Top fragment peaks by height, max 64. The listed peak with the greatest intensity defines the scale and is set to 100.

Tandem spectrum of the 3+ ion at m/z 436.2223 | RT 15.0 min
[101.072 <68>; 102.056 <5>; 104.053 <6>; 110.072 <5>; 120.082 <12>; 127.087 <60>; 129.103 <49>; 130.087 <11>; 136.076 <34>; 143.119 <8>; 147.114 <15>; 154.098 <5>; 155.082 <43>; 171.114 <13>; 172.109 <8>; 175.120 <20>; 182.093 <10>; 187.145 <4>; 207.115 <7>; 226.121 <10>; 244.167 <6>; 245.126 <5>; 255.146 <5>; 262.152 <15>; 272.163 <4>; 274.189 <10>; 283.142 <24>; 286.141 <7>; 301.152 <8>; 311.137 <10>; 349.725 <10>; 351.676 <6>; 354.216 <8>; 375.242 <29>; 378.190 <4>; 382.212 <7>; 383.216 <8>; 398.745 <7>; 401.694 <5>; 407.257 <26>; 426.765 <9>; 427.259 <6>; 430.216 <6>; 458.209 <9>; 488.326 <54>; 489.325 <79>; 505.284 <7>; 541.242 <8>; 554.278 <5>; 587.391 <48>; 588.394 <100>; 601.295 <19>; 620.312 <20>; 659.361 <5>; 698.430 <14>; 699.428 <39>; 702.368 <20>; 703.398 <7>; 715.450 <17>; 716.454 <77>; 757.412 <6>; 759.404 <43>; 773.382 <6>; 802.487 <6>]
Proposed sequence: QAEFT[Dehydrated]KDMNLK
Conf.: 50%
Also possible: QAE[Dehydrated]FTKDMNLK - 20%
The fragments leave the site open.
Fragment annotation, taking the likeliest candidate: 101.072 -> a1 | 102.056 -> imm(E) | 104.053 -> imm(M) | 120.082 -> imm(F) | 129.103 -> y1-18 | 130.087 -> y1-17 | 147.114 -> y1 | 172.109 -> a2 | 182.093 -> b2-18 | 301.152 -> a3 | 311.137 -> b3-18 | 401.694 -> b7^2 | 430.216 -> parent-18^3 | 458.209 -> b4-18 | 505.284 -> y4 | 541.242 -> b5-18 | 554.278 -> y9^2 | 620.312 -> y5

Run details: Origin (species): Acididesulfobacillus acetoxydans. Sample details: strain: DSM 29876; material: cells; medium: anoxic basal medium with glycerol and yeast extract; time: mid-exponential phase; treatment: nitrate as electron acceptor (20 mM nitrate). Digested with trypsin. Run on Orbitrap Exploris 480, fragmented with HCD.